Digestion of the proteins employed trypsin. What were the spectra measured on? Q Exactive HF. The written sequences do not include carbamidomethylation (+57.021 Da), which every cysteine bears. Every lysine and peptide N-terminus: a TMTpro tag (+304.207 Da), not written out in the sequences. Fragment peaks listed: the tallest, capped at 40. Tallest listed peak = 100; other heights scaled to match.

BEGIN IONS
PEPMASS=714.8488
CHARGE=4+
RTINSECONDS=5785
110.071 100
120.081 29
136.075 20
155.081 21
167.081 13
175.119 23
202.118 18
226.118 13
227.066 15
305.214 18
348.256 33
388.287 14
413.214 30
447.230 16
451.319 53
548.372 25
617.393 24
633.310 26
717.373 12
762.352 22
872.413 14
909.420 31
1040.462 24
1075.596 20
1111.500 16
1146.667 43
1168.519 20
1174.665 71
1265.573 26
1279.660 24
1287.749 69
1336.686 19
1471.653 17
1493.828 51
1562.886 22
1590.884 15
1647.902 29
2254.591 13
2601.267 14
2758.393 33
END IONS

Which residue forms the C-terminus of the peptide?
Arginine (R)

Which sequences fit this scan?
#1 NFRPAGGAVLHS(+79.97)PGAMFEWGSQR - 0.99

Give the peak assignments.
110.071 [imm. H]; 1174.665 [b9]; 1287.749 [b10]; 1493.828 [b12-H3PO4]; 1146.667 [a9]; 909.420 [y7]; 120.081 [imm. F]; 1647.902 [b14-H3PO4]; 633.310 [y5]; 1265.573 [y11]; 1040.462 [y8]; 175.119 [y1]; 762.352 [y6]; 155.081 [int. PG]; 1168.519 [y10]; 1075.596 [b8]; 305.214 [tag ion]; 1471.653 [y13-H3PO4]; 447.230 [y4]; 1111.500 [y9]; 1590.884 [b13-H3PO4]; 226.118 [int. PAG]